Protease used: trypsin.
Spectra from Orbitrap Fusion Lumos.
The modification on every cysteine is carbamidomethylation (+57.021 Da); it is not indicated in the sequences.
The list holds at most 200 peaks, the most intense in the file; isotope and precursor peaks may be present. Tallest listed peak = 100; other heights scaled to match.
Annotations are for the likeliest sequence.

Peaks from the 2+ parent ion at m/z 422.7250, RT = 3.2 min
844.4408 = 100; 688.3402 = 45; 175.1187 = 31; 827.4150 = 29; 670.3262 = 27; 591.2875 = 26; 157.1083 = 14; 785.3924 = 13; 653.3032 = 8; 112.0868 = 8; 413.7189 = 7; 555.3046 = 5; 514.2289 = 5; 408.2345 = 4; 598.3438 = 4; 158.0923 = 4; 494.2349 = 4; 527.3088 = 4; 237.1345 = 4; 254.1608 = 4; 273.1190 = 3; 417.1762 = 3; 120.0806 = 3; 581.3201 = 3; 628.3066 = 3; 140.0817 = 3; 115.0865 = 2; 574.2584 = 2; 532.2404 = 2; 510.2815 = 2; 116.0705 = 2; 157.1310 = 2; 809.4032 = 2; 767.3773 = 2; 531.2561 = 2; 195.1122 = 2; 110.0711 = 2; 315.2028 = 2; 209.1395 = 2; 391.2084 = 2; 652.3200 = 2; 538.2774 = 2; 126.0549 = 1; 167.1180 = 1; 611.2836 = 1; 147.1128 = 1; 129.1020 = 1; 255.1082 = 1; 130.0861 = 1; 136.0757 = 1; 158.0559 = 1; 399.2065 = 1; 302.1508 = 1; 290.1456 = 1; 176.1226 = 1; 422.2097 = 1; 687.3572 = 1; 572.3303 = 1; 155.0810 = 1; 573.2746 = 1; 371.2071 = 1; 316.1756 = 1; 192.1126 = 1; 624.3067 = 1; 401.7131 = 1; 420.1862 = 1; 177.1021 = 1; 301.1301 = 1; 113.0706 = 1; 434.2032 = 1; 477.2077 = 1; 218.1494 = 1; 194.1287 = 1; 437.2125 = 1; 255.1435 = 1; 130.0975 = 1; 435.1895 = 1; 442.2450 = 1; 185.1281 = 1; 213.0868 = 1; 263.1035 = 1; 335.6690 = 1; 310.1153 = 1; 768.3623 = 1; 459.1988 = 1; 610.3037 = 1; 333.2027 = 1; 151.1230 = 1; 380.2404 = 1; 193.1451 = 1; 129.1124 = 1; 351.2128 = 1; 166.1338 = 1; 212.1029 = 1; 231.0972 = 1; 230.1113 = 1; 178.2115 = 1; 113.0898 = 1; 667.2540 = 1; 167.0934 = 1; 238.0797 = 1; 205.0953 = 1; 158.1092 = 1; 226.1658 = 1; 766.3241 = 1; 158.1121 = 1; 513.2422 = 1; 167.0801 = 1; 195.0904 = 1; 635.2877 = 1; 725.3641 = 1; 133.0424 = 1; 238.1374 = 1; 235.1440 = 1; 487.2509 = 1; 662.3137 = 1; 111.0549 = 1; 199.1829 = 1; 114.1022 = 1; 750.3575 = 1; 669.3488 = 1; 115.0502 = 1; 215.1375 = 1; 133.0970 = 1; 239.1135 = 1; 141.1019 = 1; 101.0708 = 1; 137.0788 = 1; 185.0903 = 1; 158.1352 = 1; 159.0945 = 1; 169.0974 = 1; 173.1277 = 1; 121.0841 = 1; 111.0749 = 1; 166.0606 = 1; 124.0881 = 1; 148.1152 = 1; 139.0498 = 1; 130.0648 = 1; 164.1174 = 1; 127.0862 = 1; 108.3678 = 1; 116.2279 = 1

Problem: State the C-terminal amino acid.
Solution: Residue: arginine (R).

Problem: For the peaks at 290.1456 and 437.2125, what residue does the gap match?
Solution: Observed difference: 147.0669. Matching residue: phenylalanine (F). Residue mass: 147.0684.

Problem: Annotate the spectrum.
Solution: 175.12 y1; 290.15 y2; 437.21 y3; 494.23 y4; 591.29 y5; 688.34 y6; 254.16 b2; 351.21 b3; 408.23 b4; 555.30 b5; 670.33 b6; 335.67 b6 2+; 157.11 y1-H2O; 158.09 y1-NH3; 273.12 y2-NH3; 420.19 y3-NH3; 477.21 y4-NH3; 573.27 y5-H2O; 574.26 y5-NH3; 237.13 b2-NH3; 333.20 b3-H2O; 391.21 b4-NH3; 538.28 b5-NH3; 652.32 b6-H2O; 653.30 b6-NH3; 129.11 a1; 226.17 a2; 380.24 a4; 527.31 a5; 413.72 parent-H2O 2+; 844.44 parent; 127.09 internal PG-CO; 155.08 internal PG; 167.12 internal PP-CO; 177.10 internal GF-CO; 195.11 internal PP; 205.10 internal GF; 263.10 internal FD; 302.15 internal PGF; 417.18 internal PGFD; 514.23 internal PPGFD; 112.09 Imm-R-NH3; 120.08 Imm-F; 113.09 Imm-R-NH3 isotope; 121.08 Imm-F isotope; 176.12 y1 isotope; 238.14 b2-NH3 isotope

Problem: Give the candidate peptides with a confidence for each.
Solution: RPPGFDR
How sure: 0.99